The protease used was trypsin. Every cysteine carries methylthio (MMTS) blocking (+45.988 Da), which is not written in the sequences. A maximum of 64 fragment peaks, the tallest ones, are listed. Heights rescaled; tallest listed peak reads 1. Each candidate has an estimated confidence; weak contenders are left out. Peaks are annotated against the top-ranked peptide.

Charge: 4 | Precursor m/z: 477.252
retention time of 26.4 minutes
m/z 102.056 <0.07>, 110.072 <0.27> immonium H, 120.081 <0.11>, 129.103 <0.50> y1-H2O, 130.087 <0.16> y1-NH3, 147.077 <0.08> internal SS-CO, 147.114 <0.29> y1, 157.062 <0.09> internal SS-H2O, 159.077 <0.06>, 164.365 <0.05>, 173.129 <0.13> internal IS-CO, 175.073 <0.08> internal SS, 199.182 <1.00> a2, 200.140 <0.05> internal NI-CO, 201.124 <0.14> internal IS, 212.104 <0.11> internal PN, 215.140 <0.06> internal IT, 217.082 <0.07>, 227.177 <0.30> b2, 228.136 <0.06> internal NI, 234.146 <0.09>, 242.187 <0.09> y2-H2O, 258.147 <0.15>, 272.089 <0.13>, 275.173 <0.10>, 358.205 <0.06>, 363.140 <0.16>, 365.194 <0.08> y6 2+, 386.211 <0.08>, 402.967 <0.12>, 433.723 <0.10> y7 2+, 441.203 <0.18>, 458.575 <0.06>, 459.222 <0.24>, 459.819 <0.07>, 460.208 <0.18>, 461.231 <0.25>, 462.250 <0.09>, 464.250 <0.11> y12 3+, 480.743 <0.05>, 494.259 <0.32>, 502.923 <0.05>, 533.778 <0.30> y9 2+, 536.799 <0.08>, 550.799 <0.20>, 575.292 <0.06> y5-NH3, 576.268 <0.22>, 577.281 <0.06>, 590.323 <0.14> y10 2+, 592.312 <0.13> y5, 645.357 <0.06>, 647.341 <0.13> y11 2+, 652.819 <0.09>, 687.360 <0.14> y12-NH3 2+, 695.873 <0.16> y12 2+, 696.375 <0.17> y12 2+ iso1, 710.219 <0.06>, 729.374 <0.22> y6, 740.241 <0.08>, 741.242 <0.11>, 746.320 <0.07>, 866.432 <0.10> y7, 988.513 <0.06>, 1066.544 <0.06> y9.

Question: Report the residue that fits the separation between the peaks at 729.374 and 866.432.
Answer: Taking the difference yields 137.058, in agreement with histidine (H), residue mass 137.059.

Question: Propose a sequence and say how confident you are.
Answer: IISSDPNITVHHMSNLK - very strong

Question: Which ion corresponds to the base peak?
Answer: What appears at m/z 199.182 is a2, namely the first 2 residues (II), charge 1+, minus CO.

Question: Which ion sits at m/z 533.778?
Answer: m/z 533.778 is y9 2+: the last 9 residues (TVHHMSNLK), charge 2+.